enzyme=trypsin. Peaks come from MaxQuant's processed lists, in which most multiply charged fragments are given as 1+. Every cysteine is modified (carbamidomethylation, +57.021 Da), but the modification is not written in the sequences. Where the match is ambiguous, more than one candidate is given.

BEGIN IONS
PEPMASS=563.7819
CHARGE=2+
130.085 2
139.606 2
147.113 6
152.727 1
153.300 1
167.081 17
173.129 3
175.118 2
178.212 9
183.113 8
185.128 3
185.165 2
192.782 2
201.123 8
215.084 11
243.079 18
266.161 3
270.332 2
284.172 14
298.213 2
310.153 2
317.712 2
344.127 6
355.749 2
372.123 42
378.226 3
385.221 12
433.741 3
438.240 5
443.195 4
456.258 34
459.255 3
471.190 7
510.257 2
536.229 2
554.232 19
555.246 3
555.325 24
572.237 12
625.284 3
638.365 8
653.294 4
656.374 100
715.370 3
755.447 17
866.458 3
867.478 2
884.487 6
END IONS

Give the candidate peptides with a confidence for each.
(pyro)-QMEVTVATHK (99%)

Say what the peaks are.
147.113 (y1 +K), 284.172 (y2 +H), 385.221 (y3 +T), 456.258 (y4 +A), 555.325 (y5 +V), 656.374 (y6 +T), 755.447 (y7 +V), 378.226 (y7^2+), 884.487 (y8 +E), 243.079 (b2 +(pyro)-QM), 372.123 (b3 +E), 471.190 (b4 +V), 572.237 (b5 +T), 130.085 (y1-17), 266.161 (y2-18), 638.365 (y6-18), 433.741 (y8-18^2+), 554.232 (b5-18), 653.294 (b6-18), 215.084 (a2), 344.127 (a3), 443.195 (a4), 173.129 (int(VT-28)), 183.113 (int(VT-18)), 201.123 (int(VT)), 310.153 (int(ATH))

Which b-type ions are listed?
b2, b3, b4 and b5.